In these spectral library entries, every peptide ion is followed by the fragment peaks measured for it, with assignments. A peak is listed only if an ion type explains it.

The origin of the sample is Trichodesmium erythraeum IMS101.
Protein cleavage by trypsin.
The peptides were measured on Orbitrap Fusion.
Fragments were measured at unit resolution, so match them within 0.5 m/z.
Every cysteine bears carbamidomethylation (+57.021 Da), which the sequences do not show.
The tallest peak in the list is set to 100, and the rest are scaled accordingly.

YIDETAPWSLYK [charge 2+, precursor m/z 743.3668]
129.1	9	y1-H2O
147.1	7	y1
159.1	8	imm W
249.1	99	a2
277.2	21	b2
310.1	18	y2
392.1	16	b3
393.1	6	b3 isotope
423.2	15	y3
510.3	38	y4
511.2	9	y4 isotope
696.3	7	y5
772.2	6	b7-H2O
793.4	100	y6
794.4	26	y6 isotope
846.4	7	y7-H2O
864.4	22	y7
865.5	11	y7 isotope
965.4	26	y8
966.5	7	y8 isotope
1045.4	6	b9-H2O
1094.5	10	y9
1209.5	37	y10
1210.5	22	y10 isotope
Conf.: 0.99

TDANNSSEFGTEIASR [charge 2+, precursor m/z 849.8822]
175.1	25	y1
446.2	40	y4
516.2	34	b5
575.4	26	y5 or a6
585.2	30	b6-H2O
603.3	32	b6
733.6	100	y7
880.4	41	y8
881.2	27	y8 isotope
966.5	89	b9
967.6	39	b9 isotope
1009.6	47	y9
1183.5	48	y11
Conf.: 0.99

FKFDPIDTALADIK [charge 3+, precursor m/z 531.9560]
147.1	30	y1
260.2	100	y2
276.2	23	b2
375.2	28	y3
446.2	72	y4
447.3	28	y4 isotope
538.2	64	b4
559.3	82	y5
630.3	41	y6
635.3	71	b5
731.4	40	y7
732.4	18	y7 isotope
829.4	29	y8-NH3
846.4	70	y8
847.4	37	y8 isotope
863.4	25	b7
Conf.: 0.99

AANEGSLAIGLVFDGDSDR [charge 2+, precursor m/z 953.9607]
175.2	25	y1
377.2	32	y3
386.2	13	b4
512.2	10	b6-H2O
513.2	10	b6-NH3
549.2	81	y5
550.2	31	y5 isotope
597.4	10	y11++
626.2	18	b7-NH3
664.3	15	y6
697.3	18	b8-NH3
698.2	10	b8-NH3 isotope
714.4	12	b8
811.3	27	y7
812.3	17	y7 isotope
910.3	26	y8
1080.5	100	y10
1081.4	77	y10 isotope
1193.5	34	y11
1194.5	30	y11 isotope
1264.5	31	y12
1521.7	10	y15
Conf.: 0.99

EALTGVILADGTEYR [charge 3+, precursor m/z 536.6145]
157.1	20	y1-H2O
173.1	26	a2
175.1	34	y1
201.1	22	b2
338.2	50	y2
343.1	34	b7++
397.2	19	b4-H2O or y7-H2O++
415.1	75	b4
416.0	23	b4 isotope
467.2	20	y3
551.2	26	y4-NH3
553.3	37	b6-H2O
571.3	38	b6 or b12++
625.3	89	y5
723.3	27	y6-NH3
740.3	72	y6
793.3	24	y7-H2O
811.3	100	y7
812.3	65	y7 isotope
924.4	45	y8
925.5	25	y8 isotope
Conf.: 0.99